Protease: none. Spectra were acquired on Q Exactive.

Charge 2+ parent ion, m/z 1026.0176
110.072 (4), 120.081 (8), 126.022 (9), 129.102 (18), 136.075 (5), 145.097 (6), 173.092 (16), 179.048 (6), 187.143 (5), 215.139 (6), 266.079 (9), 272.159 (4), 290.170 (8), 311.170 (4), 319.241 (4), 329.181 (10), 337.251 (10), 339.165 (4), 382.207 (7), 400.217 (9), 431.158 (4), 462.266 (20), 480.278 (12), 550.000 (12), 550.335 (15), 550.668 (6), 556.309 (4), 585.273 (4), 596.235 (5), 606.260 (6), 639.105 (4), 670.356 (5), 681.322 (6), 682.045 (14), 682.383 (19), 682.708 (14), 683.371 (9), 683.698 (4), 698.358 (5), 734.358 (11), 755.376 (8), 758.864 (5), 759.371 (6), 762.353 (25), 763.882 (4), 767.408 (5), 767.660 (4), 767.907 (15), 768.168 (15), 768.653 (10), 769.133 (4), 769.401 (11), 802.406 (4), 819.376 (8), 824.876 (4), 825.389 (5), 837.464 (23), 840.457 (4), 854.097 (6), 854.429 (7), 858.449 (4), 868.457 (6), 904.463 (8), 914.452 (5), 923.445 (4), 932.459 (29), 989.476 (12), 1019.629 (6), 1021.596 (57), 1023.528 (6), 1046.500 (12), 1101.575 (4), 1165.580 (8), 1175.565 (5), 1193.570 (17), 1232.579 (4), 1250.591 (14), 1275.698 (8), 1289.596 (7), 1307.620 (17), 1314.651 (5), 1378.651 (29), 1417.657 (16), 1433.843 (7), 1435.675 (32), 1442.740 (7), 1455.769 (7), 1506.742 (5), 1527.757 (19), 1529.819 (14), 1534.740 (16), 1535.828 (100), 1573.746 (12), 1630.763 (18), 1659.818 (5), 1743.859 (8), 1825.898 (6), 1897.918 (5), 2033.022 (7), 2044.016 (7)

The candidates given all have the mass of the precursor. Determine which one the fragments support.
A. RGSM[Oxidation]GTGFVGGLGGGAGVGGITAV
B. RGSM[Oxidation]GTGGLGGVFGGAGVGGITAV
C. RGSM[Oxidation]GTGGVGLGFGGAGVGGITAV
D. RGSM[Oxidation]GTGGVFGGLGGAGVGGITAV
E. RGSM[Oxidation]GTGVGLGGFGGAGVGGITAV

Select E (RGSM[Oxidation]GTGVGLGGFGGAGVGGITAV).

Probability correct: 99%
Ions assigned:
290.170 → y(3)
606.260 → b(6)
762.353 → b(8)
819.376 → b(9)
932.459 → b(10)
989.476 → b(11)
1046.500 → b(12)
1193.570 → b(13)
1250.591 → b(14)
1307.620 → b(15)
1378.651 → b(16)
1435.675 → b(17)
1534.740 → b(18)
272.159 → y(3)-H2O
840.457 → y(11)-H2O
1101.575 → y(14)-H2O
698.358 → b(8)-CH4SO
755.376 → b(9)-CH4SO
868.457 → b(10)-CH4SO
914.452 → b(10)-H2O
1175.565 → b(13)-H2O
1232.579 → b(14)-H2O
1289.596 → b(15)-H2O
1314.651 → b(16)-CH4SO
681.322 → b(16)-NH3++
1417.657 → b(17)-H2O
758.864 → b(18)-H2O++
1527.757 → b(19)-CH4SO
1573.746 → b(19)-H2O
1630.763 → b(20)-H2O
1743.859 → b(21)-H2O
923.445 → b(22)-NH3++
734.358 → a(8)
904.463 → a(10)
1165.580 → a(13)
1506.742 → a(18)
329.181 → int GGIT
120.081 → imm(F)
759.371 → b(18)-H2O++ M+1